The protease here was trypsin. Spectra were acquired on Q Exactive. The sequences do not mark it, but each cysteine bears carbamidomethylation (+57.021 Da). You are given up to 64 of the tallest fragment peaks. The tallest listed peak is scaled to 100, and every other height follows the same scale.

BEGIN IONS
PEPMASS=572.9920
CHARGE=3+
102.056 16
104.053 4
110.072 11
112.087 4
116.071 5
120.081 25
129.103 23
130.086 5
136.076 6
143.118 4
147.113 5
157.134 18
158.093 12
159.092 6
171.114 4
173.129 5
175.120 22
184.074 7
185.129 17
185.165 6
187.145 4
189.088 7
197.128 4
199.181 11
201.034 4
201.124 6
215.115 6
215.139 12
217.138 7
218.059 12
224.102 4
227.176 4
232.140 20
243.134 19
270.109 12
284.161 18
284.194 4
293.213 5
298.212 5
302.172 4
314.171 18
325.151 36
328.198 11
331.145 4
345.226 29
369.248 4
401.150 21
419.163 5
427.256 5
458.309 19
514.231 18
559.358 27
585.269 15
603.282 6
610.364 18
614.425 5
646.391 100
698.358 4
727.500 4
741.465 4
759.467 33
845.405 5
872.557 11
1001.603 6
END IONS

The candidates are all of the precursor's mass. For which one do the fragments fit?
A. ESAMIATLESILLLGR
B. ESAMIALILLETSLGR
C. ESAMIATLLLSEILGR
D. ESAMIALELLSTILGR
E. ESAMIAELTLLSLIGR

D, ESAMIALELLSTILGR.

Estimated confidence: 99%
Marked peaks: a1 at 102.056 | imm M at 104.053 | imm R-NH3 at 112.087 | internal LG-CO at 143.118 | internal IA-CO at 157.134 | y1-NH3 at 158.093 | internal LG at 171.114 | internal LS-CO at 173.129 | y1 at 175.120 | internal IA at 185.129 | internal TI-CO at 187.145 | a2 at 189.088 | internal TI-H2O at 197.128 | internal LL-CO at 199.181 | internal LS at 201.124 | y2-NH3 at 215.115 | internal TI at 215.139 | internal LL at 227.176 | y2 at 232.140 | internal LE at 243.134 | b3-H2O at 270.109 | internal LST-H2O at 284.161 | internal IAL at 298.212 | internal LST at 302.172 | internal ALE at 314.171 | y3-NH3 at 328.198 | y3 at 345.226 | b4-H2O at 401.150 | b4 at 419.163 | internal IALE at 427.256 | y4 at 458.309 | b5-H2O at 514.231 | y5 at 559.358 | b6-H2O at 585.269 | b6 at 603.282 | y6 at 646.391 | b7-H2O at 698.358 | y7-H2O at 741.465 | y7 at 759.467 | b8 at 845.405 | y8 at 872.557 | y9 at 1001.603